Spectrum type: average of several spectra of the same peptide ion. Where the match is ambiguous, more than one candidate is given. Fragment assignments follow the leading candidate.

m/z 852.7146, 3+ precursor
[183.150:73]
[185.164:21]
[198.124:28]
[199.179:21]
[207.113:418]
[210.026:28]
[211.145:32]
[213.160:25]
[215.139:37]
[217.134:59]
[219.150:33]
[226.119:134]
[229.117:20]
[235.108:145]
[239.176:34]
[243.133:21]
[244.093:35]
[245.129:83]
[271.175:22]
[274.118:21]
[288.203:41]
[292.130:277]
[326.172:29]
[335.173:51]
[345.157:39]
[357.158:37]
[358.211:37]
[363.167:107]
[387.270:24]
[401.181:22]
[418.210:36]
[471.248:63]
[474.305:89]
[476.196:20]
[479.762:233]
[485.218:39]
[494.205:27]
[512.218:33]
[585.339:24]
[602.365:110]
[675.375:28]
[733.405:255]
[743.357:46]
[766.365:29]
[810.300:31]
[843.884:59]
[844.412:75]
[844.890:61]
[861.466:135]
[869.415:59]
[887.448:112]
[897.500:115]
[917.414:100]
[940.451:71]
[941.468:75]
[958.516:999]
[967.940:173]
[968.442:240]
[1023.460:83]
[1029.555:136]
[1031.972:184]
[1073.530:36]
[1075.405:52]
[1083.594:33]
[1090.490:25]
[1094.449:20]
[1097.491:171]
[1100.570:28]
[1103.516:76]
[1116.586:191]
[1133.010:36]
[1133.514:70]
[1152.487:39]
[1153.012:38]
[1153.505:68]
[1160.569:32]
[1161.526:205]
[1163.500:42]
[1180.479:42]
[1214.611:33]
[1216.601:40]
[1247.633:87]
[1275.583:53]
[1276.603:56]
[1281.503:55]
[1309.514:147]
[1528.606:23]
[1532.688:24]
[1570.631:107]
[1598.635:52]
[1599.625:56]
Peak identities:
| m/z | ion |
|---|---|
| 185.16 | internal VL-CO |
| 198.12 | internal PQ-CO |
| 207.11 | a2 |
| 213.16 | internal VL |
| 226.12 | internal PQ |
| 235.11 | b2 |
| 271.18 | y2-NH3 |
| 274.12 | b3-H2O |
| 288.20 | y2 |
| 292.13 | b3 |
| 335.17 | a4 |
| 345.16 | b4-H2O |
| 357.16 | internal PQM |
| 363.17 | b4 |
| 387.27 | y3 |
| 471.25 | y8-NH3^2 |
| 474.31 | y4 |
| 476.20 | b5-H2O |
| 479.76 | y8^2 |
| 485.22 | internal PQMQ |
| 494.21 | b5 |
| 585.34 | y5-NH3 |
| 602.37 | y5 |
| 733.41 | y6 |
| 843.88 | y15^2 |
| 861.47 | y7 |
| 917.41 | y16^2 |
| 958.52 | y8 |
| 967.94 | y17^2 |
| 968.44 | y17^2+i |
| 1023.46 | y18-NH3^2 |
| 1029.56 | y9 |
| 1031.97 | y18^2 |
| 1097.49 | y19^2 |
| 1116.59 | y10 |
| 1133.01 | y20^2 |
| 1133.51 | y20^2+i |
| 1153.01 | y21-NH3^2 |
| 1153.51 | y21-NH3^2+i |
| 1161.53 | y21^2 |
| 1247.63 | y11 |
| 1309.51 | b12 |
| 1570.63 | a15 |
| 1598.64 | b15 |
| 1599.63 | b15+i |
Suggested sequence: SFGAMQTFNSSEMSAPQMQSVLR plus a sodium ion in place of a proton (+21.982 Da), site not determined (99%)
Species: Escherichia coli

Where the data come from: Origin (species): Escherichia coli. Fragmentation technique: HCD.